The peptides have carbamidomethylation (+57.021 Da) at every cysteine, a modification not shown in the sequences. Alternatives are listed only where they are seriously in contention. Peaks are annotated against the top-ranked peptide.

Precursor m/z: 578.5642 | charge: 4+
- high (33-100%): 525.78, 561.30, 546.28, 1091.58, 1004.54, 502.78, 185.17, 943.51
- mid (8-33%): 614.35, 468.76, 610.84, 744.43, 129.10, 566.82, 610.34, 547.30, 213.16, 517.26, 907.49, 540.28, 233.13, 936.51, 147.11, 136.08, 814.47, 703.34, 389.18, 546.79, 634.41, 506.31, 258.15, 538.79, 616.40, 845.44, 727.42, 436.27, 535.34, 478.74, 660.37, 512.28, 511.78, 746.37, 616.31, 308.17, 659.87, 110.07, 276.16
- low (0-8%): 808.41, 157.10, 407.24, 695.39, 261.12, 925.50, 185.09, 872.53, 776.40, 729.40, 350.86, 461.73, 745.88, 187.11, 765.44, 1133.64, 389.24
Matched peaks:
mz,ion
147.11,y1 +K
276.16,y2 +E
389.24,y3 +I
744.43,y6 +QQV
907.49,y7 +Y
1004.54,y8 +P
502.78,y8^2
1091.58,y9 +S
436.27,b4
535.34,b5 +V
634.41,b6 +V
765.44,b7 +M
936.51,b9 +GN
468.76,b9^2
525.78,b10^2 +N
350.86,b10^3
561.30,b11^2 +A
610.84,b12^2 +V
129.10,y1-H2O
258.15,y2-H2O
616.40,b6-H2O
517.26,b10-NH3^2
157.10,SP-CO internal
185.09,SP internal
185.17,VI-CO internal
187.11,VS internal
213.16,VI internal
233.13,PY-CO internal
261.12,PY internal
308.17,LGH internal
389.18,PYQ internal
407.24,LGHV internal
616.31,PYQQV internal
110.07,imm. H
136.08,imm. Y
Matches:
1. KLGHVVMGNNAVSPYQQVIEK | 99%
Modifications: none; Error: +5.3 ppm; Bond coverage: 14 of 20; Species: Homo sapiens; Observed mass: 2310.228 Da; Order not fixed by the main ion series: K1-H4, G8-N9, Q16-V18

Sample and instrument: Biological source: Homo sapiens. Fragmented using HCD.